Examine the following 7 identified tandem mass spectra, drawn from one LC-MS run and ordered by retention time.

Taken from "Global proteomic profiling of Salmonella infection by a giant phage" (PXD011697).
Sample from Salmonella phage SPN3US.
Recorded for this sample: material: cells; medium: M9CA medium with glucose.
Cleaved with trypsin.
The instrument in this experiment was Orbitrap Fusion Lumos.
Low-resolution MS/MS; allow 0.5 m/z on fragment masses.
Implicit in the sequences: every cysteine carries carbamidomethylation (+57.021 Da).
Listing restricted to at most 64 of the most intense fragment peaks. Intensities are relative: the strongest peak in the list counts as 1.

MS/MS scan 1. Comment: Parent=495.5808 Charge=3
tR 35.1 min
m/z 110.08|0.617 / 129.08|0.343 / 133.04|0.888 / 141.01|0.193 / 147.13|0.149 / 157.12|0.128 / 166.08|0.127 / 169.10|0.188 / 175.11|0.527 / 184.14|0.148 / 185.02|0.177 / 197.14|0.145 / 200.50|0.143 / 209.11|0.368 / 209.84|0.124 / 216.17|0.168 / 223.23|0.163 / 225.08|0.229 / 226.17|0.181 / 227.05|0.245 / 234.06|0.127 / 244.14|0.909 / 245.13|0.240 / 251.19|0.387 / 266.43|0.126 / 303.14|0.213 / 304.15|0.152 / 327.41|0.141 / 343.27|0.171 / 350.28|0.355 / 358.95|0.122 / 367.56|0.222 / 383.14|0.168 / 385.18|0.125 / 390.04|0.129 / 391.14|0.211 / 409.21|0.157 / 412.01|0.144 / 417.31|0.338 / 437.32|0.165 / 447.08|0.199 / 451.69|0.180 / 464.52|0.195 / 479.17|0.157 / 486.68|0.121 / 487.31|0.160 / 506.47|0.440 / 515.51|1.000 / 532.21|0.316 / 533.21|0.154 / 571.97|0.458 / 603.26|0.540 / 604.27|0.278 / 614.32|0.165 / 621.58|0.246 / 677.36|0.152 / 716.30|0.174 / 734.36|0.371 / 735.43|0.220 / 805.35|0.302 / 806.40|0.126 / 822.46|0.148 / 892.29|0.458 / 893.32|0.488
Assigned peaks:
| m/z | ion |
|---|---|
| 515.51 | y9^2 |
| 244.14 | b2 |
| 110.08 | imm(H) |
| 603.26 | y5 |
| 175.11 | y1 |
| 571.97 | y10^2 |
| 892.29 | y8 |
| 734.36 | y6 |
| 209.11 | y3^2 |
| 417.31 | y3 |
| 532.21 | y4 |
| 805.35 | y7 |
| 604.27 | y5 iso1 |
| 621.58 | y11^2 |
| 227.05 | b2-NH3 |
| 735.43 | y6 iso1 |
| 303.14 | y2 |
| 343.27 | b3 |
| 216.17 | a2 |
| 157.12 | y1-H2O |
| 806.40 | y7 iso1 |
Peptide candidates:
1. DQVLHSAMADNKR 99%
Matched intensity: 47% | Protein match: DUF4376 domain-containing protein (SPN3US_0161, G5DEQ4) | Neutral mass: 1483.721 Da

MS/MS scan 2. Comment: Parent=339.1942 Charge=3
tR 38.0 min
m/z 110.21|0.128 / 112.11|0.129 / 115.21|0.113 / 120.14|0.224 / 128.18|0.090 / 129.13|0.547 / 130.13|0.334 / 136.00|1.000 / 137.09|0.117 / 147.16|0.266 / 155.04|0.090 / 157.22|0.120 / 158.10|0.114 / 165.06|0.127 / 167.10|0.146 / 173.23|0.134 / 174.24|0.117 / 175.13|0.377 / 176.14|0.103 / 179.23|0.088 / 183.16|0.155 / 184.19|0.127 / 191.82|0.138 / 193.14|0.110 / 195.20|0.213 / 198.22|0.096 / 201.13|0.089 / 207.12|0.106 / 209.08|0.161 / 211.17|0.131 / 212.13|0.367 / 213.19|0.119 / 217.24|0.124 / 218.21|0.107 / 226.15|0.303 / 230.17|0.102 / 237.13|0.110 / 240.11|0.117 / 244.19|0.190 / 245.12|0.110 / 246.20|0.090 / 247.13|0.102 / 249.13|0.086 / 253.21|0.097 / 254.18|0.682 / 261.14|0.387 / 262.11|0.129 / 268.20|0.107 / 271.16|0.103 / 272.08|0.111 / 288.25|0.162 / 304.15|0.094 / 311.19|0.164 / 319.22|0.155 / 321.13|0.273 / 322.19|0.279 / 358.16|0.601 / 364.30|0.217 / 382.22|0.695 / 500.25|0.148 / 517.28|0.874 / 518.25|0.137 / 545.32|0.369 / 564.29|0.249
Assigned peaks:
| m/z | ion |
|---|---|
| 136.00 | imm(Y) |
| 382.22 | b3 |
| 254.18 | b2 |
| 358.16 | y3 |
| 129.13 | a1 or y1-H2O |
| 261.14 | y2 |
| 545.32 | b4 |
| 226.15 | a2 |
| 147.16 | y1 |
| 244.19 | y2-NH3 |
| 191.82 | b3^2 |
| 237.13 | b2-NH3 |
Peptide candidates:
1. RPQYLPNK 95%
Matched intensity: 39% | Protein match: DNA-directed RNA polymerase (SPN3US_0034, G5DEC7) | Neutral mass: 1014.561 Da

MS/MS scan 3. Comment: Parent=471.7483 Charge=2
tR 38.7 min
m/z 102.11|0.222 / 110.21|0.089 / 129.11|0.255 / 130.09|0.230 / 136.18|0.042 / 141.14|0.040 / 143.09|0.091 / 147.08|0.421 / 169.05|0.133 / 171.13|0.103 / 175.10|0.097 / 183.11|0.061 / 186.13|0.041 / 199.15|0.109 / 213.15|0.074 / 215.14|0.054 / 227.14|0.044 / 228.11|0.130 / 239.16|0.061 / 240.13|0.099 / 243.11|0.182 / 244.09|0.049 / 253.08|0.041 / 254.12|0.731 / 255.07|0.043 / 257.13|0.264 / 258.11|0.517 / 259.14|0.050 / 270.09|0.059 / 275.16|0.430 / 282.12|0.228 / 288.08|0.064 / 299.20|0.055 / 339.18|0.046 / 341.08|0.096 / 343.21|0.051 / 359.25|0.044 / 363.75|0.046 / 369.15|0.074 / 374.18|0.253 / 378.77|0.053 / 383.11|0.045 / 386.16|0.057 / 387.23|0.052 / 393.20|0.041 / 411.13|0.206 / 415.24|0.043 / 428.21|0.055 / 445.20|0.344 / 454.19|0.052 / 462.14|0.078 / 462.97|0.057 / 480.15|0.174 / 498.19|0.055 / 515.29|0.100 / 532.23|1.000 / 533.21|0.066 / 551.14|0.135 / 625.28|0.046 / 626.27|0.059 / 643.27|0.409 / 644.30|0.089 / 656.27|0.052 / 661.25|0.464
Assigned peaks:
| m/z | ion |
|---|---|
| 532.23 | y5 |
| 254.12 | a3 |
| 661.25 | y6 |
| 275.16 | y2 |
| 147.08 | y1 |
| 445.20 | y4 |
| 257.13 | y2-H2O |
| 374.18 | y3 |
| 282.12 | b3 |
| 411.13 | b4 |
| 480.15 | b5-H2O |
| 551.14 | b6-H2O |
| 169.05 | b2 |
| 533.21 | y5 iso1 |
| 498.19 | b5 |
| 428.21 | y4-NH3 |
| 383.11 | a4 |
| 393.20 | b4-H2O |
Peptide candidates:
1. (pyro)-QGIESAVQK 99%
Matched intensity: 53% | Neutral mass: 941.482 Da

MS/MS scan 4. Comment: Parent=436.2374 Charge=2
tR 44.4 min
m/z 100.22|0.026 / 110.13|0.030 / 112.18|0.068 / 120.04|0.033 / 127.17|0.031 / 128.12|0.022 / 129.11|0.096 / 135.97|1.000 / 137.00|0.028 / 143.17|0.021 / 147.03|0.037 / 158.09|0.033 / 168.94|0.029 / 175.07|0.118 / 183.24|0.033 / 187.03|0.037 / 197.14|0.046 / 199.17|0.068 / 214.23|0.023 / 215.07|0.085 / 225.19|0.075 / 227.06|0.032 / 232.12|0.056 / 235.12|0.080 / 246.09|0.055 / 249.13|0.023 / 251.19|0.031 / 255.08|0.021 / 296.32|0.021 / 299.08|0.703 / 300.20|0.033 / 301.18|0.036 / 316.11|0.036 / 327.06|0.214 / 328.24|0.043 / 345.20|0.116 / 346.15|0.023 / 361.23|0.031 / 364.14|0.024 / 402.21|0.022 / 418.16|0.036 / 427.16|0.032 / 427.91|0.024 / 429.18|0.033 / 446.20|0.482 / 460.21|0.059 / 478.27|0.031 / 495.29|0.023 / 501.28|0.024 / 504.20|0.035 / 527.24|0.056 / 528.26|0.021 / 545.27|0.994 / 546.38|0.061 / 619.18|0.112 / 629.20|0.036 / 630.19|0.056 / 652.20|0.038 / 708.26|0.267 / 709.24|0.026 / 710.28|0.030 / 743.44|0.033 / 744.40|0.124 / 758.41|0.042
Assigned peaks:
| m/z | ion |
|---|---|
| 545.27 | y5 |
| 299.08 | a2 |
| 446.20 | y4 |
| 708.26 | y6 |
| 327.06 | b2 |
| 175.07 | y1 |
| 345.20 | y3 |
| 215.07 | y2-NH3 |
| 546.38 | y5 iso1 |
| 232.12 | y2 |
| 429.18 | y4-NH3 |
| 709.24 | y6 iso1 |
Peptide candidates:
1. YYVTLGR 99%
Matched intensity: 51% | Protein match: Uncharacterized protein (SPN3US_0228, G5DEX1) | Neutral mass: 870.460 Da

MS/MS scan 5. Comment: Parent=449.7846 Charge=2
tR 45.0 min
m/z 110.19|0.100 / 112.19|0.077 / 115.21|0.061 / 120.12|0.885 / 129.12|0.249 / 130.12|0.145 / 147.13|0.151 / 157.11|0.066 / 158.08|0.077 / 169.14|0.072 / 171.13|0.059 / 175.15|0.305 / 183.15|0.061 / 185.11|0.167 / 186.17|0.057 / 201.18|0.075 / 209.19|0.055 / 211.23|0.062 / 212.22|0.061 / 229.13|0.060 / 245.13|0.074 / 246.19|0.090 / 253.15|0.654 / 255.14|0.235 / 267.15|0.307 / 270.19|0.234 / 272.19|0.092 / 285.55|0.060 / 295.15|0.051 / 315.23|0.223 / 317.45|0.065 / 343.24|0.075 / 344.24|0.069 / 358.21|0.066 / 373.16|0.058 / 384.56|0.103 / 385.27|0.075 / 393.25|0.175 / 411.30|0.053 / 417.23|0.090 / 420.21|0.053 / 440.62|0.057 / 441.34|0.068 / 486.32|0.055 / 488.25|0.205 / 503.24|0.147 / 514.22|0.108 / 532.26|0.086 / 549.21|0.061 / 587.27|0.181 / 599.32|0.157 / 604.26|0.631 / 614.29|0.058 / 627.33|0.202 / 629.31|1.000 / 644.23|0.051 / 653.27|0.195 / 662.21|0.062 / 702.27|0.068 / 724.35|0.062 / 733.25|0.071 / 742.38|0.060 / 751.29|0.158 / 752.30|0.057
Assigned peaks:
| m/z | ion |
|---|---|
| 629.31 | y5 |
| 120.12 | imm(F) |
| 253.15 | b2-NH3 |
| 267.15 | y4^2 |
| 175.15 | y1 |
| 255.14 | y2-NH3 |
| 270.19 | b2 |
| 315.23 | y5^2 |
| 627.33 | b5 |
| 393.25 | y6^2 |
| 514.22 | b4 |
| 272.19 | y2 |
| 532.26 | y4 |
| 158.08 | y1-NH3 |
| 385.27 | y3 |
| 157.11 | y1-H2O |
| 724.35 | b6 |
| 486.32 | a4 |
Peptide candidates:
1. IRPFLPR 99%
Matched intensity: 51% | Protein match: Uncharacterized protein (SPN3US_0005, G5DE98) | Neutral mass: 897.555 Da

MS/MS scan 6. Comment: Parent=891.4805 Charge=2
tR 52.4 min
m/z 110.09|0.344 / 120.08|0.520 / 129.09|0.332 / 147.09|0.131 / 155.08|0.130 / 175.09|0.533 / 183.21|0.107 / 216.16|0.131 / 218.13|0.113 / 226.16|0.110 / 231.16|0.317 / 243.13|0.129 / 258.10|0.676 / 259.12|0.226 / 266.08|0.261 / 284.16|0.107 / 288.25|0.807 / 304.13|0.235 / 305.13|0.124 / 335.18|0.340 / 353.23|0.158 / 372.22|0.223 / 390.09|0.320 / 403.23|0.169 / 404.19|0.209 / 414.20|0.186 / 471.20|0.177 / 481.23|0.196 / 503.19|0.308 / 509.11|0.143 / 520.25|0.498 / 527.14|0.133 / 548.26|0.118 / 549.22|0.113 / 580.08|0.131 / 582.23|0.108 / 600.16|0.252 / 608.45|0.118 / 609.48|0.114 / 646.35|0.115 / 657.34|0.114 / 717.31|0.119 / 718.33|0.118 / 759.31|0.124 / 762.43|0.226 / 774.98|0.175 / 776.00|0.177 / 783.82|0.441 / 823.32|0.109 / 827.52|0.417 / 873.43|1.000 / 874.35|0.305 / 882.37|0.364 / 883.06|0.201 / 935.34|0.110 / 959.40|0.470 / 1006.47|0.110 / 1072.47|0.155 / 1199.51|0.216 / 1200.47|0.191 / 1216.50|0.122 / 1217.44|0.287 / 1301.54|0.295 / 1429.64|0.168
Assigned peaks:
| m/z | ion |
|---|---|
| 288.25 | y2 |
| 175.09 | y1 |
| 959.40 | y8 |
| 783.82 | y13^2 |
| 882.37 | prec-H2O^2 |
| 110.09 | imm(H) |
| 335.18 | b3-H2O |
| 1301.54 | y11 |
| 481.23 | b4 |
| 403.23 | y3 |
| 1429.64 | y12 |
| 353.23 | b3 |
| 1072.47 | y9 |
| 216.16 | b2 |
| 759.31 | y6 |
| 646.35 | y5 |
| 1006.47 | b9-NH3 |
| 823.32 | b7 |
| 582.23 | b5 |
Peptide candidates:
1. SKHQTQLSLLQDDIR 99%
Matched intensity: 33% | Neutral mass: 1780.946 Da

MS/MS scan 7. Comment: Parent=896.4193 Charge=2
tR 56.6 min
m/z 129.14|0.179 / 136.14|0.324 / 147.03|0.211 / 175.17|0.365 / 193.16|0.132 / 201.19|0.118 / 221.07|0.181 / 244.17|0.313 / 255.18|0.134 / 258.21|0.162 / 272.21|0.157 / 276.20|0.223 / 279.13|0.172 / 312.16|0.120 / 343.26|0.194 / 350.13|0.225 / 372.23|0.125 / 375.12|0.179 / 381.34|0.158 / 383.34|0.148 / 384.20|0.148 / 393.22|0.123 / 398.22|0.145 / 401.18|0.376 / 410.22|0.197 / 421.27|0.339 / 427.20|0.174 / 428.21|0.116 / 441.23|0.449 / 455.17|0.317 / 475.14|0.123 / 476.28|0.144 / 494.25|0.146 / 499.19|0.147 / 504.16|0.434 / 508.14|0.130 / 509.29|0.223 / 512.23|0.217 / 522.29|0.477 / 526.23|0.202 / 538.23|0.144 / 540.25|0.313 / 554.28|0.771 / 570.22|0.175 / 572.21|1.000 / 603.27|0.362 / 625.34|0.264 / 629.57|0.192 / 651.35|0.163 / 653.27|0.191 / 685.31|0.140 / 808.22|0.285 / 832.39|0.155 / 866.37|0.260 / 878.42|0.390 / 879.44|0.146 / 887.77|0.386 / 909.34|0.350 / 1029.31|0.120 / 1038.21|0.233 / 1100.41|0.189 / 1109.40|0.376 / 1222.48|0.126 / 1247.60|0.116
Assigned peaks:
| m/z | ion |
|---|---|
| 572.21 | y5 |
| 554.28 | b10^2 |
| 887.77 | prec-H2O^2 |
| 1109.40 | y10 |
| 175.17 | y1 |
| 909.34 | y8 |
| 136.14 | imm(Y) |
| 455.17 | y8^2 |
| 221.07 | b2 |
| 570.22 | b5 |
| 384.20 | b3 |
| 499.19 | b4 |
| 685.31 | y6 |
| 1222.48 | y11 |
| 475.14 | y4 |
Peptide candidates:
1. GYYDALAESHIPANDR 99%
Matched intensity: 32% | Neutral mass: 1790.824 Da